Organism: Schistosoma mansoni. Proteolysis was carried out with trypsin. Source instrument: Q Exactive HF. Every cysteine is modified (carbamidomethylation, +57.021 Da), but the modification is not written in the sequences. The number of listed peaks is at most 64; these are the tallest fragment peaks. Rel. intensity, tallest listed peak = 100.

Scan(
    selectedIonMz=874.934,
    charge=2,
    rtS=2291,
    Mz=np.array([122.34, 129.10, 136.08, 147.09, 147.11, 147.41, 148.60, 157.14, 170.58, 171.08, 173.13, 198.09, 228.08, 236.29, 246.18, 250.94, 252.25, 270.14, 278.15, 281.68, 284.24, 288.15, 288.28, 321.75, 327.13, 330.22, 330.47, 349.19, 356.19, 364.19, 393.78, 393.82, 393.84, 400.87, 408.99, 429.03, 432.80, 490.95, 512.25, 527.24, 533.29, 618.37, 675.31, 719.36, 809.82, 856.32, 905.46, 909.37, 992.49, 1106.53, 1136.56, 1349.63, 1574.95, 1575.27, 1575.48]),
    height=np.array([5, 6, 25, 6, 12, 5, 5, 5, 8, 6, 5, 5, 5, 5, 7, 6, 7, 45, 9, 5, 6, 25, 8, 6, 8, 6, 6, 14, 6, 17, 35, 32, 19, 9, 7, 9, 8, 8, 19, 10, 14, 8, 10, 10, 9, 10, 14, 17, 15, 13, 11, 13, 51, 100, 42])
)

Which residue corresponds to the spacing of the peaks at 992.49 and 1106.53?
gap=114.04; residue=asparagine (N); residue mass=114.04

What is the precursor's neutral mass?
The m/z less the proton mass (1.00728), all multiplied by 2, is 1747.853 Da.

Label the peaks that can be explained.
y1 (147.11); y2 (246.18); y5 (533.29); y7 (719.36); y9 (905.46); y10 (992.49); y11 (1106.53); b3 (288.15); y1-H2O (129.10); b2-H2O (171.08); b3-H2O (270.14); int LNQ (356.19)

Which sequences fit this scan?
STVLNQNSSVDAATDVK [0.99]

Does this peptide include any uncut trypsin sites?
No missed cleavages.